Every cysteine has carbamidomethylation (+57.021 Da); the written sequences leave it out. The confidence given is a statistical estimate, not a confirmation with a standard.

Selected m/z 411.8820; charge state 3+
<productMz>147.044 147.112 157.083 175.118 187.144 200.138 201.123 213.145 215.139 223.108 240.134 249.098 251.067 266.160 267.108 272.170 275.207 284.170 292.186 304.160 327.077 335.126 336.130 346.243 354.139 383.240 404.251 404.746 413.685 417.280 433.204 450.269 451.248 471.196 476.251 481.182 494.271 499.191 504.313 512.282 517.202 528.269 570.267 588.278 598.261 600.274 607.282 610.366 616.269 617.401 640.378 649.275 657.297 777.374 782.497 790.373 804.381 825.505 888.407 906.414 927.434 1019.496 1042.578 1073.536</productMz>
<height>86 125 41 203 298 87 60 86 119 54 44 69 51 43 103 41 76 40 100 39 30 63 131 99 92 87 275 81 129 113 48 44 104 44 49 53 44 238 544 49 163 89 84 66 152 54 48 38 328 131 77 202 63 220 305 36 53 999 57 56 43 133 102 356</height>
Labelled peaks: 175.118 is y1, 187.144 is a2, 215.139 is b2, 304.160 is y2, 433.204 is y3, 649.275 is y5, 777.374 is y6, 888.407 is y7-H2O, 906.414 is y7, 1019.496 is y8
Call: TLIEKTN[+0.9840]EER, probability 0.98
Chemical formula: C51H88N14O21 | Calculated mass: 1232.6248 Da | Precursor error: -0.5 ppm | Matched intensity: 17% | Cleavages seen: 7 of 9 | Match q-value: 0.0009 | Protein's organism: Homo sapiens | Residues the ladder does not order: T1-L2, T6-N7

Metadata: Taxon: Homo sapiens. Conditions of this sample: material: kidney glomeruli (laser-microdissected, FFPE biopsy); clinical group: membranous nephropathy. Digested with trypsin. MS/MS acquired on Q Exactive.